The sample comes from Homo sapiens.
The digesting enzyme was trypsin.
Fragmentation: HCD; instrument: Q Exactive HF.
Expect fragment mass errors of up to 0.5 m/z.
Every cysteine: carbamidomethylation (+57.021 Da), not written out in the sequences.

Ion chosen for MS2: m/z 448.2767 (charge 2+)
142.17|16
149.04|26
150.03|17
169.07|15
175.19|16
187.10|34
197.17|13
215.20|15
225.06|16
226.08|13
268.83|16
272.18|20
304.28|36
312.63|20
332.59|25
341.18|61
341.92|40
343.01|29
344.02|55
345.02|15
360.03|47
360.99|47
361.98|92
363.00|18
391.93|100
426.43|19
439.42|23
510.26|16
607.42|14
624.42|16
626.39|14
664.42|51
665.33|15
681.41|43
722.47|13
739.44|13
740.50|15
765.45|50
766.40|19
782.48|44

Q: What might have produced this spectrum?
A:
1. ITGPVRPR 99%

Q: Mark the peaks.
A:
391.93,y7^2+
341.18,y6^2+
782.48,y7
681.41,y6
187.10,a2
439.42,precursor-18^2+
272.18,b3 or y2
312.63,y5^2+ or b6^2+
175.19,y1
624.42,y5 or b6
215.20,b2
607.42,b6-17 or y5-17
197.17,b2-18

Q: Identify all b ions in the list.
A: b2.

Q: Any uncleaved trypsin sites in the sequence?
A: None.

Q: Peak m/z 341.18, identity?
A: m/z 341.18 represents y6^2+, namely the last 6 residues (GPVRPR), charge 2+.